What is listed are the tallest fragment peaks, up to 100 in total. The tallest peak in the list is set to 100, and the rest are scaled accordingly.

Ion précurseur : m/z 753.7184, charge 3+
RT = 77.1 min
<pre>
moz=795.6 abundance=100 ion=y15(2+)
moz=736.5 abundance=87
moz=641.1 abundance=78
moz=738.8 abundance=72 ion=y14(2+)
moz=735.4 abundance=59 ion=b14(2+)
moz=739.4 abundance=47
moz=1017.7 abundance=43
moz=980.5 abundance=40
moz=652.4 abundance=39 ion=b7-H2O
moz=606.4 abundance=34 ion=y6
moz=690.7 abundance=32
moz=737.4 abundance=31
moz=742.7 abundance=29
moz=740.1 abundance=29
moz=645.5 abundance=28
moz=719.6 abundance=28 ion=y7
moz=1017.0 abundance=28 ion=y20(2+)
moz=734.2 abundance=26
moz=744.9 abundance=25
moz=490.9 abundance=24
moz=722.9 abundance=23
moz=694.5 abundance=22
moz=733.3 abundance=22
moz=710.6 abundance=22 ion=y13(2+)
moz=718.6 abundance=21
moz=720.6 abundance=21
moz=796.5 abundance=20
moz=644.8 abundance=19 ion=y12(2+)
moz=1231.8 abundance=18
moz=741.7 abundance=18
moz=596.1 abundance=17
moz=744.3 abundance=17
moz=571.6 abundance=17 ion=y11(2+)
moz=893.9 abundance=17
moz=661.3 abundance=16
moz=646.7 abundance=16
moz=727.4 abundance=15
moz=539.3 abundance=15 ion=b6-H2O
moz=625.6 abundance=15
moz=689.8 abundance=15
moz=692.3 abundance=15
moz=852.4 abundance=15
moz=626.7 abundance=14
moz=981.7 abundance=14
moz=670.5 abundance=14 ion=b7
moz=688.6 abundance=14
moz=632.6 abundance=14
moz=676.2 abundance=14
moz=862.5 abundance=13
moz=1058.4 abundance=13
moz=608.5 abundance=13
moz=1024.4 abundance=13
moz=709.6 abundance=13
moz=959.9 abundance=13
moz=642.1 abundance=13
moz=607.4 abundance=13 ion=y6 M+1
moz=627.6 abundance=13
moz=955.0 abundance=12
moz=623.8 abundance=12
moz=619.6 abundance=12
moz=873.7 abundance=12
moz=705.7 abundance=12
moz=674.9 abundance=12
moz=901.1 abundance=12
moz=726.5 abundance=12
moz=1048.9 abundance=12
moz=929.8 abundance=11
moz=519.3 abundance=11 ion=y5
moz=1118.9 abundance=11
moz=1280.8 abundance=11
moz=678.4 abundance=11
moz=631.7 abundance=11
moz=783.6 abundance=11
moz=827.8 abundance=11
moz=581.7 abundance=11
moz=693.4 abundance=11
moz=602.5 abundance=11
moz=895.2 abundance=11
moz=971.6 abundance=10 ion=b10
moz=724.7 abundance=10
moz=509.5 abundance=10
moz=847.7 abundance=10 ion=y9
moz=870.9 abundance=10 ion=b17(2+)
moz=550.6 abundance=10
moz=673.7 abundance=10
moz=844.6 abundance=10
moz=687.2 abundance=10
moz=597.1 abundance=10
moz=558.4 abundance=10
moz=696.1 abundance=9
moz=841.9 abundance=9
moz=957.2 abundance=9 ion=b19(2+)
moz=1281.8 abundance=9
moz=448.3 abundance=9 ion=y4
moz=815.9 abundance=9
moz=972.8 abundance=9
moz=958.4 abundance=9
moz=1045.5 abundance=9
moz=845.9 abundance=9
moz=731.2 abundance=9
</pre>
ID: IIDGASILGMFM(ox)M(ox)GALSATTVK
Certainty: 0.85
Close rivals: IIDGASILGM(ox)FM(ox)MGALSATTVK [0.15]
Modifications: oxidation on M12 and oxidation on M13
Chemical formula: C98H167N23O31S3
Precursor mass error: -1.2 ppm
Matched intensity: 27%
Bonds covered: 13 of 21
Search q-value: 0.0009
Measured neutral mass: 2258.133 Da
Order not fixed by the main ion series: D3-I7, T20-K22

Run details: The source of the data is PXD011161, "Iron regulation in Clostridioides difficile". The sample comes from Clostridioides difficile 050-P50-2011. Conditions of this sample: material: cells (cytoplasmic proteome); genotype: wild type; treatment: high iron; dose: 15 µM iron; time: exponential growth phase; medium: Clostridium difficile minimal medium (CDMM). Proteins were digested with trypsin. Spectra were recorded on LTQ Orbitrap Elite using CID fragmentation. Fragment tolerance: 0.5 m/z.